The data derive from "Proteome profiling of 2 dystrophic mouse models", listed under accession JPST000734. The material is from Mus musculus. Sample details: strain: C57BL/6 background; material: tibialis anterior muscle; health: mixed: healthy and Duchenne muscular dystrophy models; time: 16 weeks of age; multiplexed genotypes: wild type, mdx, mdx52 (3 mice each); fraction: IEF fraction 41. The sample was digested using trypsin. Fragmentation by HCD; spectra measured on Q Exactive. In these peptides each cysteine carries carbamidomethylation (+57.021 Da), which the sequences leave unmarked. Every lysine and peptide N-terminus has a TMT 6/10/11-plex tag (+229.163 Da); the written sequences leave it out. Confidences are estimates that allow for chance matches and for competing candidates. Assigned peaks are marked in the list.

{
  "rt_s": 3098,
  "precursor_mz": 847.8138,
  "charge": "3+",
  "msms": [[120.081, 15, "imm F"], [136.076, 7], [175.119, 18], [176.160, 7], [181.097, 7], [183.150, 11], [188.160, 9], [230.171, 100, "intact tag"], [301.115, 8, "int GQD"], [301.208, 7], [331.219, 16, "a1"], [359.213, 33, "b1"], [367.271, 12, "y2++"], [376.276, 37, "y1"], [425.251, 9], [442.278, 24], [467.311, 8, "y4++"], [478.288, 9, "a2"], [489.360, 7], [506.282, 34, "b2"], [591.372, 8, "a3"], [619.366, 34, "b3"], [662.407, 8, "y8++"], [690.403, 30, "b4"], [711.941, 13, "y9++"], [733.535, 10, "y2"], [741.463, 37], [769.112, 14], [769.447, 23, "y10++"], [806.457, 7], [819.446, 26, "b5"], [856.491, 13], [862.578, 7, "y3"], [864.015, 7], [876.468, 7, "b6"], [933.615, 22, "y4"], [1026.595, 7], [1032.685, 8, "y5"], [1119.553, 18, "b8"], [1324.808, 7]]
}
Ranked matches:
1. EFLAEGQDVGSFVAEKK: 0.99
Mods: only the fixed ones; Formula: C107[13C]12H188N23[15N]3O34; Error: +4.0 ppm; Explained intensity: 71%; Backbone bonds with an ion: 14 of 16; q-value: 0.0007; Protein: Eukaryotic translation initiation factor 4 gamma 1 (Eif4g1, Q6NZJ6); Position in protein: 1405-1421; Taxon: Mus musculus